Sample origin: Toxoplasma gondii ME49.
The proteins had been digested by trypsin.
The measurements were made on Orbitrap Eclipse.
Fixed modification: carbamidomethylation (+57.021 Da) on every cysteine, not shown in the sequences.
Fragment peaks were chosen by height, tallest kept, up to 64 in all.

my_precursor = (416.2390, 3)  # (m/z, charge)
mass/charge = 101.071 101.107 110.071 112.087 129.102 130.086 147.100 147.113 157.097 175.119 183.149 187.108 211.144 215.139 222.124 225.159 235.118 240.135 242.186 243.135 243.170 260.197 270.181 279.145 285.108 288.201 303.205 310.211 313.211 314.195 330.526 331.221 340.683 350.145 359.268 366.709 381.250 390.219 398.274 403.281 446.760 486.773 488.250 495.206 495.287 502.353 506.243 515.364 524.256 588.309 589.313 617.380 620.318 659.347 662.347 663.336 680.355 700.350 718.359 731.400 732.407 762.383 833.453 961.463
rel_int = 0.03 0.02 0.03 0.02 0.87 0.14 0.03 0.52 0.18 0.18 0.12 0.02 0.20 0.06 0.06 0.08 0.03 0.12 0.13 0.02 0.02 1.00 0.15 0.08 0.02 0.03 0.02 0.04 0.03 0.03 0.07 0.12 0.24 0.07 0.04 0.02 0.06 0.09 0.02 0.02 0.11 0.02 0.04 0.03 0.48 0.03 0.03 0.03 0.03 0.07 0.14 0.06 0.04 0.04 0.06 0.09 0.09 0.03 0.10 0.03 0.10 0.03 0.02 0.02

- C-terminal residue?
  R (arginine).

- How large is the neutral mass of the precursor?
  It comes to 1245.695 Da, via (m/z − 1.00728) × 3.

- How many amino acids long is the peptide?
  It has 10 residues.

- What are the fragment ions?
  y1+ +R 175.119
y2+ +R 331.221
y5+ +PHD 680.355
y5++ 340.683
y6++ +V 390.219
y7++ +L 446.760
y8++ +P 495.287
y8+++ 330.526
y2-H2O+ 313.211
y2-NH3+ 314.195
y5-H2O+ 662.347
y5-NH3+ 663.336
y8-NH3++ 486.773
b2-H2O+ 240.135
int(PLV) 310.211
int(PHD) 350.145
imm K 101.107
imm H 110.071
imm R-NH3 112.087

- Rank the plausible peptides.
  EKPLVPHDRR
Confidence in the match: 99%